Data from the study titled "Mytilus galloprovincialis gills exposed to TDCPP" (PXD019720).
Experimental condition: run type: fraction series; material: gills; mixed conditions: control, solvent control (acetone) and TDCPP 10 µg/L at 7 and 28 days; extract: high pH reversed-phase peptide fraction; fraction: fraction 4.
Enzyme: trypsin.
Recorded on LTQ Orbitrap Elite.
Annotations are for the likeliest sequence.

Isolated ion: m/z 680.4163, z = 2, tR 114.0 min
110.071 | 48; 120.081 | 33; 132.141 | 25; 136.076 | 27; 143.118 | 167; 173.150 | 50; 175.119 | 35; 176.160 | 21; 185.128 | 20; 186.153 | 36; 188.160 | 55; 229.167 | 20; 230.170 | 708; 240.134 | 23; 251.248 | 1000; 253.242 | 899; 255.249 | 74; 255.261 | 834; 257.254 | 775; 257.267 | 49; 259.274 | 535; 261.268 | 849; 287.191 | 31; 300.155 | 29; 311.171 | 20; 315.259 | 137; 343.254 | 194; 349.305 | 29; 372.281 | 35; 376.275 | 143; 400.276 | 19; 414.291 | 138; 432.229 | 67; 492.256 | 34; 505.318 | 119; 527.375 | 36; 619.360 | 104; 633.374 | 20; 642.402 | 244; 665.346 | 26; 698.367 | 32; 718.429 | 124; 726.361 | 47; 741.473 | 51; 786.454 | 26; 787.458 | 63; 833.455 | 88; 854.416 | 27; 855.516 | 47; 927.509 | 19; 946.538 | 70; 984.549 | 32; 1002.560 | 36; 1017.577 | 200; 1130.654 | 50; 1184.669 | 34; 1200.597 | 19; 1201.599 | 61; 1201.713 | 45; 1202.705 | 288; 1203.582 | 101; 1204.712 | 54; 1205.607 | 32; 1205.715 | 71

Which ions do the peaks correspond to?
230.17 → whole tag
315.26 → a1
343.25 → b1
376.28 → y1
414.29 → b2
505.32 → y2
527.38 → b3
619.36 → y3
642.40 → b4
718.43 → y4
741.47 → b5
833.46 → y5
855.52 → b6
946.54 → y6
984.55 → b7
1017.58 → y7

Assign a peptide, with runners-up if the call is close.
[+229.1629]-IALDVNEK[+229.1629]
Probability correct: 99%
Alternative assignments: none close

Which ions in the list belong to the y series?
y1, y2, y3, y4, y5, y6 and y7.

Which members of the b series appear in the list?
b1, b2, b3, b4, b5, b6 and b7.

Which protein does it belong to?
EF-hand domain-containing protein (MGAL_10B081051, A0A8B6GHX8), residues 127 to 134.

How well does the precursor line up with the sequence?
The deviation from the calculated m/z of 680.4160 is +0.4 ppm.